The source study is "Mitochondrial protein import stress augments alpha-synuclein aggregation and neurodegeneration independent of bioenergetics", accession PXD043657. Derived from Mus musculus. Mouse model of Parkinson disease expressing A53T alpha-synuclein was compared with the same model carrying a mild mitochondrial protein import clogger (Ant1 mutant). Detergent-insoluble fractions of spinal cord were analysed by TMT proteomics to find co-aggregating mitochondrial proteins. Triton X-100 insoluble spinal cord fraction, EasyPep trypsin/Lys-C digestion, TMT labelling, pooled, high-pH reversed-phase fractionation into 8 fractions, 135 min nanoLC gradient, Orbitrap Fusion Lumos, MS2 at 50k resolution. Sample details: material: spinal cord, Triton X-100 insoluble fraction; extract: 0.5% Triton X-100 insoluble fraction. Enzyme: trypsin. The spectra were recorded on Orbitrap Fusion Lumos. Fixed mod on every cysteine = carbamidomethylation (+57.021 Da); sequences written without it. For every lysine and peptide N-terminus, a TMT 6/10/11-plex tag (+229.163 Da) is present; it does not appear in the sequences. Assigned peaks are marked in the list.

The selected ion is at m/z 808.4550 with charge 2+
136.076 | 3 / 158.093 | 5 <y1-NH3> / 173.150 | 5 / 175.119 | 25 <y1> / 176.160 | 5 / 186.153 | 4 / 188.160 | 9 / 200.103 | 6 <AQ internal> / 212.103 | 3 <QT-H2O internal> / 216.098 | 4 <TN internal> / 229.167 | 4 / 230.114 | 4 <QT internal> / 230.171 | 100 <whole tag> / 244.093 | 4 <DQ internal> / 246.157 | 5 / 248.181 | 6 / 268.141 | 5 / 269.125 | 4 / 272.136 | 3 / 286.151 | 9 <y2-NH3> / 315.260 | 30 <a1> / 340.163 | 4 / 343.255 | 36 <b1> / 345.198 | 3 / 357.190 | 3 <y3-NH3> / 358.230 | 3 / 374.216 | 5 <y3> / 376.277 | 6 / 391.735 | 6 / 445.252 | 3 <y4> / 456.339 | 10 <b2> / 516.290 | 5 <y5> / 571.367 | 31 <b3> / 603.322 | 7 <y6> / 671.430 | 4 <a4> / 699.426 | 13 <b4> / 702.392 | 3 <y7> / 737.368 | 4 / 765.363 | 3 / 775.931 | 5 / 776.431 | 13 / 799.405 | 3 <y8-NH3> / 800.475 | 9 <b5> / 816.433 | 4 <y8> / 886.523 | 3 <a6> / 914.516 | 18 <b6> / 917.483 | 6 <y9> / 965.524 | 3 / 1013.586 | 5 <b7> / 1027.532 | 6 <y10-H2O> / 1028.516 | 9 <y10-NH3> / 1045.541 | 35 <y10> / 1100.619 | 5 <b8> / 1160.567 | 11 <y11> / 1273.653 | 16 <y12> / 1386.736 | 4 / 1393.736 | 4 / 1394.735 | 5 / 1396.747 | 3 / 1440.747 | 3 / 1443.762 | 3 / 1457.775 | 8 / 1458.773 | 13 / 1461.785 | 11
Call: ILDQTNVSAAAQR, 99%
Modified residues: only the fixed ones
Elemental formula: C65[13C]4H119N20[15N]O23
Precursor error: +3.8 ppm
Explained intensity: 74%
Cleavages seen: 11 of 12
Organism: Mus musculus
Cleavage: one end was not made by the enzyme
Order taken from the database: A11-Q12